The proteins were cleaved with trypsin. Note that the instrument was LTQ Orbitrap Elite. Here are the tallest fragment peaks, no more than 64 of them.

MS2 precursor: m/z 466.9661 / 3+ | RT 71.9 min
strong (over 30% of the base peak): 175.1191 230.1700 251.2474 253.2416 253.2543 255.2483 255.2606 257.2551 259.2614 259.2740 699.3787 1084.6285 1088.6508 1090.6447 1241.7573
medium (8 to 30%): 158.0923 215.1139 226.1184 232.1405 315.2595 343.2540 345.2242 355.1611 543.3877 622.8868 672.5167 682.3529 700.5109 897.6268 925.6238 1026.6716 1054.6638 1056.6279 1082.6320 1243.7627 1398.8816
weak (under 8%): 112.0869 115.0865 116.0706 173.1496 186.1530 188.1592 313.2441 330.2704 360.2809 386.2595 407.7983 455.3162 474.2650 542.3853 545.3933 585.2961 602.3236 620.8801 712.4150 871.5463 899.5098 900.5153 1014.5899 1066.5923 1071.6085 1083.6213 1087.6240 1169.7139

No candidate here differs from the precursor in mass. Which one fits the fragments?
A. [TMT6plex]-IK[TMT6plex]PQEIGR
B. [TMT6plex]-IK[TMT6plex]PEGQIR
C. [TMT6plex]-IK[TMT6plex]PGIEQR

Answer: A

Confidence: 0.99
Fragment ions:
immonium R-NH3 112.09
y1-NH3 158.09
y1 175.12
y2-NH3 215.11
intact tag 230.17
y2 232.14
a1 315.26
b1 343.25
y3 345.22
internal PQE 355.16
y4 474.27
y5-NH3 585.30
y5 602.32
a2 672.52
y6-NH3 682.35
y6 699.38
b2 700.51
internal K[TMT6plex]PQE 712.42
a4 897.63
b4 925.62
a5 1026.67
b5 1054.66
y7 1056.63
precursor 1398.88